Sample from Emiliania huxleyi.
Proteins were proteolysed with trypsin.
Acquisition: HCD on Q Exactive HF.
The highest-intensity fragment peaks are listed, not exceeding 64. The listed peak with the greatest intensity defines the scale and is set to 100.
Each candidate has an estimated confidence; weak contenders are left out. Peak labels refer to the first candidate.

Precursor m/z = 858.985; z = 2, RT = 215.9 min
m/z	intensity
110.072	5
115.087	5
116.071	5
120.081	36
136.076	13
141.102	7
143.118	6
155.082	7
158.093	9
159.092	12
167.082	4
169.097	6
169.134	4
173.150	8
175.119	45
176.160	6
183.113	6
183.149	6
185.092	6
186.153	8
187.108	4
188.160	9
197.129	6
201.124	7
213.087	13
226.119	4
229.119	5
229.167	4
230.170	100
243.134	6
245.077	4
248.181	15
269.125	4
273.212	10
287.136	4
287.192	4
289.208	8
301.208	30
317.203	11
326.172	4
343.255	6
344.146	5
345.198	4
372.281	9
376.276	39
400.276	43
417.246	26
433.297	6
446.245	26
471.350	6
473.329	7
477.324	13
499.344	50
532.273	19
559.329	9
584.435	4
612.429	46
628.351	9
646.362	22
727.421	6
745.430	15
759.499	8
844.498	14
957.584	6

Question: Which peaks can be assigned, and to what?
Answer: y1 = 175.119, y3 = 417.246, y4 = 532.273, b1 = 317.203, b2 = 446.245, b3 = 559.329, b4 = 646.362, b5 = 745.430, b6 = 844.498, b7 = 957.584, y1-NH3 = 158.093, y2-NH3 = 287.136, b4-H2O = 628.351, b5-H2O = 727.421, a1 = 289.208, int LDD = 344.146, tag ion = 230.170

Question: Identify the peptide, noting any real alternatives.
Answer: [TMT6plex]-SELSVVILDDLER - very high

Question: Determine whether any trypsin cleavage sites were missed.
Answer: Missed cleavages: none.

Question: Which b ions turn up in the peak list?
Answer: b1, b2, b3, b4, b5, b6 and b7.

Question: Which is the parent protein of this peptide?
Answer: Vesicle-fusing ATPase (EMIHUDRAFT_452918, R1BGU5), residues 565 to 577 (other genes whose proteins hold it: 1).